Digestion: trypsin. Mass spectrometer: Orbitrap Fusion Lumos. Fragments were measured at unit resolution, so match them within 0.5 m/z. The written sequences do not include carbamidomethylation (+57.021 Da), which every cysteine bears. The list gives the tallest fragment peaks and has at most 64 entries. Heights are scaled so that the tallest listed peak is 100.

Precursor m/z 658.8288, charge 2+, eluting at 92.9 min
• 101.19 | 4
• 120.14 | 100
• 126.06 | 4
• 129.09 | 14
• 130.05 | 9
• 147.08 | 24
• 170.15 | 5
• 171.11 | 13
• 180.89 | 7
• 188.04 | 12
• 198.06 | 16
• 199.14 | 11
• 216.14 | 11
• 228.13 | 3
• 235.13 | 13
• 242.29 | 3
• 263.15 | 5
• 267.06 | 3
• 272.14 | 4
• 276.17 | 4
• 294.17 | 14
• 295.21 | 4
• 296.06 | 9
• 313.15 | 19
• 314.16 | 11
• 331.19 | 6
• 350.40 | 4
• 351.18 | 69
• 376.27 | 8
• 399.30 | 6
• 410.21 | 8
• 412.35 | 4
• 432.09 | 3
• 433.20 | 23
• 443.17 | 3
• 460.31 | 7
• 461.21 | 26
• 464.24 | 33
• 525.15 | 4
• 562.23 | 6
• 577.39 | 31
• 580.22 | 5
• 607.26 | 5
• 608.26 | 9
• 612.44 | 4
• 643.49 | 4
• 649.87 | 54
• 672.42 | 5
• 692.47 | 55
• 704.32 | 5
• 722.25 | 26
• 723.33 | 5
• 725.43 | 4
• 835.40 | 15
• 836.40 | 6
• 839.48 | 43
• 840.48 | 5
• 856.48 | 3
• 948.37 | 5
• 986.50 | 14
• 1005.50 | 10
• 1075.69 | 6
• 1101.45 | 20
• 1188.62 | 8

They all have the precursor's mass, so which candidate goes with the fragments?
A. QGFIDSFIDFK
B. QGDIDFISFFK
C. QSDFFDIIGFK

Candidate C, QSDFFDIIGFK.

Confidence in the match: 99%
Assignments:
* 120.14 = immonium F
* 351.18 = y3
* 692.47 = y6
* 649.87 = p-18^2
* 839.48 = y7
* 464.24 = y4
* 577.39 = y5
* 461.21 = b4-17
* 722.25 = b6-18
* 147.08 = y1
* 1101.45 = y9
* 313.15 = b3-18
* 198.06 = b2-18
* 835.40 = b7-18
* 986.50 = y8
* 129.09 = y1-18
* 294.17 = y2
* 188.04 = a2
* 216.14 = b2
* 1005.50 = b9-18
* 608.26 = b5-17
* 1188.62 = y10
* 460.31 = b4-18
* 331.19 = b3
* 840.48 = y7 M+1
* 948.37 = b8-18
* 607.26 = b5-18
* 276.17 = y2-18
* 101.19 = a1